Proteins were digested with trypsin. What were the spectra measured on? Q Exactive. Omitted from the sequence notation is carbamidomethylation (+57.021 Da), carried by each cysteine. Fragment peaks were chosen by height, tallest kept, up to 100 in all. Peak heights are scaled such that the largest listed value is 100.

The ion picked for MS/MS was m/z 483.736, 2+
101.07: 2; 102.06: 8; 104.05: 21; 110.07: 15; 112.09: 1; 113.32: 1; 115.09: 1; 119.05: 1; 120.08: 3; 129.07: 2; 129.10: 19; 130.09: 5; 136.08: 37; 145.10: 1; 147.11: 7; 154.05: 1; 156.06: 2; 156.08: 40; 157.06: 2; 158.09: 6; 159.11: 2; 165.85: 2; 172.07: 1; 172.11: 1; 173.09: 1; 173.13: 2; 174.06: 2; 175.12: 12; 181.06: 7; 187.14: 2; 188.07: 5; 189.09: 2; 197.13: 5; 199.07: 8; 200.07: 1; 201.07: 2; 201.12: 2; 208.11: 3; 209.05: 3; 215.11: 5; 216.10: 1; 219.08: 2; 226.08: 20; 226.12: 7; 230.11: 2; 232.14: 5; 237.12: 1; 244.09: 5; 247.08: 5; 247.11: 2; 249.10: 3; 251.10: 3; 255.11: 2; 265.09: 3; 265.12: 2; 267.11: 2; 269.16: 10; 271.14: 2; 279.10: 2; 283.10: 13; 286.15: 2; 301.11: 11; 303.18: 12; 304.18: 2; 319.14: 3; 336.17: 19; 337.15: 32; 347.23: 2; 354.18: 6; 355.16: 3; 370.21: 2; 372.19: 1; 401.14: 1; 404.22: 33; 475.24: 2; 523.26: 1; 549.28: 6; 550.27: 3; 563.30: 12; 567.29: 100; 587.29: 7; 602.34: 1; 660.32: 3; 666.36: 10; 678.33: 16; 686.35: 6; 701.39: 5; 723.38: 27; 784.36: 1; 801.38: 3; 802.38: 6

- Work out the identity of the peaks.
  175.12 y1 +R, 232.14 y2 +G, 303.18 y3 +A, 404.22 y4 +T, 567.29 y5 +Y, 666.36 y6 +V, 723.38 y7 +G, 244.09 b2 +EN, 301.11 b3 +G, 158.09 y1-17, 215.11 y2-17, 286.15 y3-17, 549.28 y5-18, 226.08 b2-18, 283.10 b3-18, 102.06 a1, 216.10 a2, 101.07 internal AG-28, 129.07 internal AG, 145.10 internal TA-28, 172.07 internal NG, 173.09 internal TA, 230.11 internal TAG, 237.12 internal YT-28, 247.11 internal YT-18, 265.12 internal YT, 271.14 internal NGV, 112.09 immonium R-17, 136.08 immonium Y

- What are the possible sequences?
  1) ENGVYTAGR: firm, 99%

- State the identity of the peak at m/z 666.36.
  The ion y6 accounts for m/z 666.36: the last 6 residues (VYTAGR), charge 1+.